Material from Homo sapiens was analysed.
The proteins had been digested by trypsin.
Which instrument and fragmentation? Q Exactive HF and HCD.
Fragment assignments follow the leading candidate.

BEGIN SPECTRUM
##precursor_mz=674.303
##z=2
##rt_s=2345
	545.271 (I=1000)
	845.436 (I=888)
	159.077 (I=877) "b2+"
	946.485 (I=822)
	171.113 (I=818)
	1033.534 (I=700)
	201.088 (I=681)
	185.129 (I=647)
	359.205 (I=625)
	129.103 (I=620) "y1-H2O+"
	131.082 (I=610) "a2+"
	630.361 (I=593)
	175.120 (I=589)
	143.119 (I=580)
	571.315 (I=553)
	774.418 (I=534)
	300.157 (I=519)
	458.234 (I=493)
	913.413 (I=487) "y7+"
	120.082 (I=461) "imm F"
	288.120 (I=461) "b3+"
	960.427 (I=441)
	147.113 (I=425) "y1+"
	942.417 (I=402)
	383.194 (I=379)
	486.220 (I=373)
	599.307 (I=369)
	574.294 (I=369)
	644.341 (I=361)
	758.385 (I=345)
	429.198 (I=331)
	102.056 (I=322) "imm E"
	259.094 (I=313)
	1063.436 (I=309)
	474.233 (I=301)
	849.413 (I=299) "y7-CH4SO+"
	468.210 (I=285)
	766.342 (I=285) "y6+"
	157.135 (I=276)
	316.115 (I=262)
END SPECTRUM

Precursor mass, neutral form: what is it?
Taking the proton mass 1.00728 off the m/z and then multiplying by 2 gives 1346.591 Da.

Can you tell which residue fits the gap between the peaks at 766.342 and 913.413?
Observed difference: 147.071. Matching residue: phenylalanine (F). Residue mass: 147.068.

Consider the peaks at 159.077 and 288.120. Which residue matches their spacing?
It works out to 129.043, which fits glutamate (E) (residue mass 129.043).

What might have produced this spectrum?
SAEFFQM(+15.99)ESQK (confidence 0.99)

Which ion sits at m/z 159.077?
At m/z 159.077 the ion is b2+, which denotes the first 2 residues (SA), charge 1+.